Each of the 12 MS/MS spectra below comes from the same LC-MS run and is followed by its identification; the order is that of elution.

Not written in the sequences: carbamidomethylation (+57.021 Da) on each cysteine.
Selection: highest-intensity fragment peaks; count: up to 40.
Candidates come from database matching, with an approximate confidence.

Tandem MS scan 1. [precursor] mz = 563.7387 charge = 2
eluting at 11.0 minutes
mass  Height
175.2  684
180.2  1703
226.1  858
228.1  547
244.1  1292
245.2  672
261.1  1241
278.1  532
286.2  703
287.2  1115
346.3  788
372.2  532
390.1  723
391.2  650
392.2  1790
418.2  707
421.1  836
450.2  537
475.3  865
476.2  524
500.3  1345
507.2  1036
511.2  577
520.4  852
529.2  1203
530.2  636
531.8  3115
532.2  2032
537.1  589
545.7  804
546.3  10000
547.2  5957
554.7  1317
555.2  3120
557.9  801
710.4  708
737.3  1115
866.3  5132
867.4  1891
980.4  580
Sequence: LM[Oxidation]EM[Oxidation]DEQAK (99%)
Calculated mass: 1125.4682 Da
Matched intensity: 28%
Interpreted peaks: 244.1 (b2-17); 261.1 (b2); 346.3 (y3); 372.2 (b3-18); 390.1 (b3); 475.3 (y4); 507.2 (y8^2); 537.1 (b4); 554.7 (parent-18^2); 737.3 (y6); 866.3 (y7); 867.4 (y7 13C); 980.4 (b8)

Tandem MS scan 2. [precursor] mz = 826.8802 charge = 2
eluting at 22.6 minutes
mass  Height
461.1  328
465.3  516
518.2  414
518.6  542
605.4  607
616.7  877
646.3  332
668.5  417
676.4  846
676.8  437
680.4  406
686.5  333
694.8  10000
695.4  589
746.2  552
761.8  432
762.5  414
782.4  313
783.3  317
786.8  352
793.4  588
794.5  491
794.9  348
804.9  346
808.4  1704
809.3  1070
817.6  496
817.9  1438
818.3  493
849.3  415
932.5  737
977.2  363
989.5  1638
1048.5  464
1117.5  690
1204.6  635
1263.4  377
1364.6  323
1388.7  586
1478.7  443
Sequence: YTPSSQGGAQASGATNR (99%)
Calculated mass: 1651.7550 Da
Matched intensity: 57%
Interpreted peaks: 605.4 (y6); 646.3 (b6-18); 676.4 (y7); 694.8 (y15^2); 817.9 (parent-18^2); 849.3 (b9); 932.5 (y10); 989.5 (y11); 1048.5 (b11); 1204.6 (y13); 1364.6 (b15); 1388.7 (y15); 1478.7 (b16)

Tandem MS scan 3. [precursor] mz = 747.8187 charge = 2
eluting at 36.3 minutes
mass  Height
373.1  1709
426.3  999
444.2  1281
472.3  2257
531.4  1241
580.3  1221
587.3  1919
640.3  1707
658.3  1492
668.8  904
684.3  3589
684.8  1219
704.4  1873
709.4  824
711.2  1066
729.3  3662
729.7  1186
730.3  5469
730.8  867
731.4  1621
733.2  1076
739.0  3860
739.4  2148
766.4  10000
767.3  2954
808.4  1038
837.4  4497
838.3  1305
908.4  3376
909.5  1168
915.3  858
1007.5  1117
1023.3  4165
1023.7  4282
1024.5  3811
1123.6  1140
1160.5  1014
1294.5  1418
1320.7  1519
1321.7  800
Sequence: AEGDVDAAGENMTSK (99%)
Calculated mass: 1493.6304 Da
Matched intensity: 59%
Interpreted peaks: 373.1 (b4); 444.2 (a5); 472.3 (b5); 580.3 (y5); 587.3 (b6); 640.3 (b7-18); 658.3 (b7); 709.4 (y6); 711.2 (b8-18); 729.3 (b8); 739.0 (parent-18^2); 766.4 (y7); 767.3 (y7 13C); 837.4 (y8); 838.3 (y8 13C); 908.4 (y9); 909.5 (y9 13C); 915.3 (b10); 1023.7 (y10); 1160.5 (b12); 1294.5 (y13)

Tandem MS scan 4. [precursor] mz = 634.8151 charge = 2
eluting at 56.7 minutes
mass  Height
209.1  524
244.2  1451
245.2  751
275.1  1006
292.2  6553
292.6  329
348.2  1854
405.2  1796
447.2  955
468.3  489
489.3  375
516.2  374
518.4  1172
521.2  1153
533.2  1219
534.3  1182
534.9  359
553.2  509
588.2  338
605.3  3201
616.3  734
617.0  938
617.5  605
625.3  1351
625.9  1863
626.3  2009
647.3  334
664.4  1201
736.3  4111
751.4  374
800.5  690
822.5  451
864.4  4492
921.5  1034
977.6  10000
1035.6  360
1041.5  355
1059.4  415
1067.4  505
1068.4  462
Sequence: YQLQMSAVNSK (99%)
Calculated mass: 1267.6231 Da
Matched intensity: 73%
Interpreted peaks: 275.1 (b2-17); 292.2 (b2); 348.2 (y3); 405.2 (b3); 447.2 (y4); 489.3 (y9^2); 516.2 (b4-17); 533.2 (b4); 553.2 (y10^2); 588.2 (y6-17); 605.3 (y6); 625.9 (parent-18^2); 647.3 (b5-17); 664.4 (b5); 736.3 (y7); 751.4 (b6); 822.5 (b7); 864.4 (y8); 921.5 (b8); 977.6 (y9); 1035.6 (b9)

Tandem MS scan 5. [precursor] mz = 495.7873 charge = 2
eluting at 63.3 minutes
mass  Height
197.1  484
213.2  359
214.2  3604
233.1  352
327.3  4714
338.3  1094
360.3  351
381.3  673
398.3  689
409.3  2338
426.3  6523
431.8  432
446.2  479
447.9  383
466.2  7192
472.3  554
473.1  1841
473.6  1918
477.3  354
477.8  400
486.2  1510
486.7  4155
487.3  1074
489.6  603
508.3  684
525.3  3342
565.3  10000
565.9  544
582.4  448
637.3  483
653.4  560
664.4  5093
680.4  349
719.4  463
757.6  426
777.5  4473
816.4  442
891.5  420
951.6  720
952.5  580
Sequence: VNLVVGAYR (99%)
Calculated mass: 989.5658 Da
Matched intensity: 80%
Interpreted peaks: 197.1 (b2-17); 214.2 (b2); 327.3 (b3); 338.3 (y2); 398.3 (a4); 409.3 (y3); 426.3 (b4); 446.2 (y8^2); 466.2 (y4); 486.7 (parent-18^2); 508.3 (b5-17); 525.3 (b5); 565.3 (y5); 582.4 (b6); 653.4 (b7); 664.4 (y6); 777.5 (y7); 816.4 (b8); 891.5 (y8)

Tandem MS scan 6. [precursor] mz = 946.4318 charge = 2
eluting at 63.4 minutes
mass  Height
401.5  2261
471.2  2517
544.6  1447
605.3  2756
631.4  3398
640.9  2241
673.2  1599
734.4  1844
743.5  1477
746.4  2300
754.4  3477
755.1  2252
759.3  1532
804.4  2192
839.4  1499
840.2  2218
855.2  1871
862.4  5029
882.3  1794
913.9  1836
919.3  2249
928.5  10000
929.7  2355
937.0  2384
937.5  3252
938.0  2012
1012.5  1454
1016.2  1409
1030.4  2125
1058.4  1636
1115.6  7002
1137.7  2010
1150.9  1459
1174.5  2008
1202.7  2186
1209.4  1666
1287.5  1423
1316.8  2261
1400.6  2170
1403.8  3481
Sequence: GGTAAMSNSGPVGAELEESK (99%)
Calculated mass: 1890.8629 Da
Matched intensity: 42%
Interpreted peaks: 471.2 (b6-18); 605.3 (y5); 673.2 (b8-17); 734.4 (y6); 759.3 (b9-18); 862.4 (y8); 937.5 (parent-18^2); 1012.5 (b12-18); 1030.4 (b12); 1058.4 (y10); 1115.6 (y11); 1202.7 (y12); 1287.5 (b15); 1316.8 (y13); 1400.6 (b16); 1403.8 (y14)

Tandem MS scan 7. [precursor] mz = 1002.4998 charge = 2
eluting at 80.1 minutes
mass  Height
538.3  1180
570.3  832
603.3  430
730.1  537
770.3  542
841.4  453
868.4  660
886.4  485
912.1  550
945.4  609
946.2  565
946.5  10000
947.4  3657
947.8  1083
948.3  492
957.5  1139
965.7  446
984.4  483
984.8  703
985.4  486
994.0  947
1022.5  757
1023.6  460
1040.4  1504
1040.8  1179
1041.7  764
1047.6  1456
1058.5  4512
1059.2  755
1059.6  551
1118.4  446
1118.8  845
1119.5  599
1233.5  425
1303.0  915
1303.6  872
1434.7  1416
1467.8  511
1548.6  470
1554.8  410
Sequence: AQEQLSTQATPPTISFER (90%)
Calculated mass: 2002.9960 Da
Matched intensity: 59%
Interpreted peaks: 538.3 (y4); 570.3 (b5); 868.4 (b8-18); 886.4 (b8); 946.5 (y8); 947.4 (y8 13C); 957.5 (b9); 1040.4 (b10-18); 1047.6 (y9); 1058.5 (b10); 1434.7 (y13)

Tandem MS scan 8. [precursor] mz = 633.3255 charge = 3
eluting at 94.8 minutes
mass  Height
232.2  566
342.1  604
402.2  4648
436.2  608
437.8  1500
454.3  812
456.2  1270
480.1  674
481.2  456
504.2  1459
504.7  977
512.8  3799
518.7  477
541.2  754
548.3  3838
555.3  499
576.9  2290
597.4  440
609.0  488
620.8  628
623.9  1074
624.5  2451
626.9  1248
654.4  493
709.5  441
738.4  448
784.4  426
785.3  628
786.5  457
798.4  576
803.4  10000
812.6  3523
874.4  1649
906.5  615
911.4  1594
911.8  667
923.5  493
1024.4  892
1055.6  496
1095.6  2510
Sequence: VNEVVEQLLAPGDMQQK (90%)
Calculated mass: 1896.9615 Da
Matched intensity: 67%
Interpreted peaks: 402.2 (y7^2); 437.8 (y8^2); 456.2 (b8^2); 504.2 (b9-18^2 or b9-17^2); 512.8 (b9^2); 541.2 (b5); 548.3 (b10^2); 785.3 (y7-18); 798.4 (b7); 803.4 (y7); 812.6 (b15^2); 874.4 (y8); 911.4 (b8); 1024.4 (b9); 1095.6 (b10)

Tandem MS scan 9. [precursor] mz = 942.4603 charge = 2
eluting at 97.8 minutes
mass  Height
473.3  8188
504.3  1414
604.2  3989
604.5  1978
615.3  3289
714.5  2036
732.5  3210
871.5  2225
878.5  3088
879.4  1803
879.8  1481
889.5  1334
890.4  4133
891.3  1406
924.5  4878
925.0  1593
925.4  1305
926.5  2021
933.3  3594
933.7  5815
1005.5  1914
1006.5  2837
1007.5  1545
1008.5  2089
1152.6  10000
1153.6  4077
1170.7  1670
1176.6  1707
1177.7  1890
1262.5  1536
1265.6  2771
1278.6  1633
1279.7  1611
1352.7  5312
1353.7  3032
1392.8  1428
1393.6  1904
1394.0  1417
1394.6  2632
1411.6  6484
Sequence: FVADVSIFDGTQMPAGTK (90%)
Calculated mass: 1882.9135 Da
Matched intensity: 60%
Interpreted peaks: 473.3 (y5); 504.3 (a5); 604.2 (y6); 714.5 (b7-18 or y7-18); 732.5 (y7 or b7); 890.4 (y9); 891.3 (y9 13C); 933.7 (parent-18^2); 1005.5 (y10); 1152.6 (y11); 1153.6 (y11 13C); 1262.5 (b12-18); 1265.6 (y12); 1352.7 (y13); 1353.7 (y13 13C); 1393.6 (b13-18); 1394.6 (b13-17); 1411.6 (b13)

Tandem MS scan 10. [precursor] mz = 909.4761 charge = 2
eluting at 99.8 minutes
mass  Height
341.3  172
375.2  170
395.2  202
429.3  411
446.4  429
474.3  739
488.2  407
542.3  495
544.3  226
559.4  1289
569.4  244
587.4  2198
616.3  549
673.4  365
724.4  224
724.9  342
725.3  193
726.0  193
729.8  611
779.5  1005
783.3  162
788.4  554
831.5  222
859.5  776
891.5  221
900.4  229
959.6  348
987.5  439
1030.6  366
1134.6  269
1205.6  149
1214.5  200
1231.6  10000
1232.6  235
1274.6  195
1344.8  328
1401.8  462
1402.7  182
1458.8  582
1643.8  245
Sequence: IFVGGLPFQADEQQIR (99%)
Calculated mass: 1816.9472 Da
Matched intensity: 84%
Interpreted peaks: 446.4 (a5); 474.3 (b5); 544.3 (y4); 559.4 (a6); 569.4 (b6-18); 587.4 (b6); 616.3 (y10^2); 673.4 (y5); 729.8 (y13^2); 779.5 (y14^2); 788.4 (y6); 831.5 (b8); 859.5 (y7); 959.6 (b9); 987.5 (y8); 1030.6 (b10); 1134.6 (y9); 1231.6 (y10); 1232.6 (y10 13C); 1344.8 (y11); 1401.8 (y12); 1458.8 (y13); 1643.8 (b15)

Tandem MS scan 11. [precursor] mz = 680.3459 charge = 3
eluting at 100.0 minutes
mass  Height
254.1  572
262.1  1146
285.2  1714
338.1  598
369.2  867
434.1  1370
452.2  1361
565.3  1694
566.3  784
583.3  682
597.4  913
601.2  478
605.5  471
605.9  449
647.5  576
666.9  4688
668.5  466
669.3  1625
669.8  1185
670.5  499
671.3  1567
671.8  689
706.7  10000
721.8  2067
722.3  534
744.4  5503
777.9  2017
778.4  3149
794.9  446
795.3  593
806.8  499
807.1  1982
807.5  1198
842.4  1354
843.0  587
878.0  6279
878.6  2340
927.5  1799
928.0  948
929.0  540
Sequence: NAVAQLPDFSHVLPPDYR (90%)
Calculated mass: 2038.0272 Da
Matched intensity: 24%
Interpreted peaks: 285.2 (b3); 597.4 (b6); 721.8 (y12^2); 778.4 (y13^2); 878.0 (y15^2); 927.5 (y16^2)

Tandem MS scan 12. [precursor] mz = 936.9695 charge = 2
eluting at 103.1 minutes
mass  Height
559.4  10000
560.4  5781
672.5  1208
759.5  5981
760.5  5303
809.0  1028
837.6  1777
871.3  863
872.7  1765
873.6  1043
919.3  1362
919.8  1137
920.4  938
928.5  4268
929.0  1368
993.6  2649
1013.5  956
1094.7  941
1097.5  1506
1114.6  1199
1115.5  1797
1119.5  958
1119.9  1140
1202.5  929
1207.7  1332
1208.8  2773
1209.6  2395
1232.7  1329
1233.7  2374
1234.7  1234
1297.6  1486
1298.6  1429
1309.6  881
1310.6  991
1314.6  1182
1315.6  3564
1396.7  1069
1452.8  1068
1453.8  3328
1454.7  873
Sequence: VTGYGYNDMISLPTLTK (90%)
Calculated mass: 1871.9339 Da
Matched intensity: 40%
Interpreted peaks: 559.4 (y5); 672.5 (y6); 759.5 (y7); 872.7 (y8); 873.6 (y8 13C); 928.5 (parent-18^2); 1097.5 (b10-17); 1114.6 (b10); 1232.7 (y11); 1297.6 (b12-17); 1298.6 (b12-17 13C); 1314.6 (b12); 1452.8 (y13)

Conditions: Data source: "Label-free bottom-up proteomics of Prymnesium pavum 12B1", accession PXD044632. The material is from Prymnesium parvum. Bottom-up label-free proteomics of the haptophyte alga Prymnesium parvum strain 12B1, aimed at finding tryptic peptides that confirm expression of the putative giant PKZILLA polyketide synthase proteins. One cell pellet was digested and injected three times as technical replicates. Sample details: strain: 12B1; material: lyophilized cell pellet; extract: tryptic peptides (urea/SDS lysate). Digestion: trypsin. Mass spectrometer: Orbitrap Fusion. Fragmentation method: CID. Fragment m/z values are accurate only to about 0.5.